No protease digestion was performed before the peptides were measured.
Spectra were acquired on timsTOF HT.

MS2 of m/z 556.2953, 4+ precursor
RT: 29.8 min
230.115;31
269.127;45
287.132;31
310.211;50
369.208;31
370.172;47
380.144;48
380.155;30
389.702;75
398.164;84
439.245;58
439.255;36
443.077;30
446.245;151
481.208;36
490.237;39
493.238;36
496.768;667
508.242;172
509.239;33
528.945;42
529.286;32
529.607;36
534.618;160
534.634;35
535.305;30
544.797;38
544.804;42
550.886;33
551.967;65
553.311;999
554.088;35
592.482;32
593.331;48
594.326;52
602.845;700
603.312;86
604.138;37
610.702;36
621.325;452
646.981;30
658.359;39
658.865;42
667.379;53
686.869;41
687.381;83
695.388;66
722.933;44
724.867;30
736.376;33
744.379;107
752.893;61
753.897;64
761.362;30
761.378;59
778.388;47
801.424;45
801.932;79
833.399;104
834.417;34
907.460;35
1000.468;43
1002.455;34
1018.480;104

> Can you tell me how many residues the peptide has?
Peptide length = 19 residues.

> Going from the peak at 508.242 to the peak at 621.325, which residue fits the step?
Observed difference: 113.083. Matching residue: leucine or isoleucine (L/I). Residue mass: 113.084.

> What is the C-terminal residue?
It is arginine (R).

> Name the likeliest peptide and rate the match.
* KSYELPDGQVITIGNERFR	high

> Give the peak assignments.
- 778.39: y6
- 389.70: y6 2+
- 446.25: y7 2+
- 496.77: y8 2+
- 553.31: y9 2+
- 369.21: y9 3+
- 602.85: y10 2+
- 695.39: y12 2+
- 752.89: y13 2+
- 801.42: y14 2+
- 534.62: y14 3+
- 508.24: b4
- 621.33: b5
- 833.40: b7
- 1018.48: b9
- 761.36: y6-NH3
- 544.80: y9-NH3 2+
- 594.33: y10-NH3 2+
- 658.36: y11-NH3 2+
- 686.87: y12-NH3 2+
- 744.38: y13-NH3 2+
- 603.31: b5-H2O
- 1000.47: b9-H2O
- 593.33: a5
- 380.14: int. SYE
- 398.16: int. PDGQ
- 658.87: y11-NH3 2+ isotope
- 801.93: y14 2+ isotope

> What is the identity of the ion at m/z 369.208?
The signal at m/z 369.208 is annotated y9 3+: the last 9 residues (ITIGNERFR), charge 3+.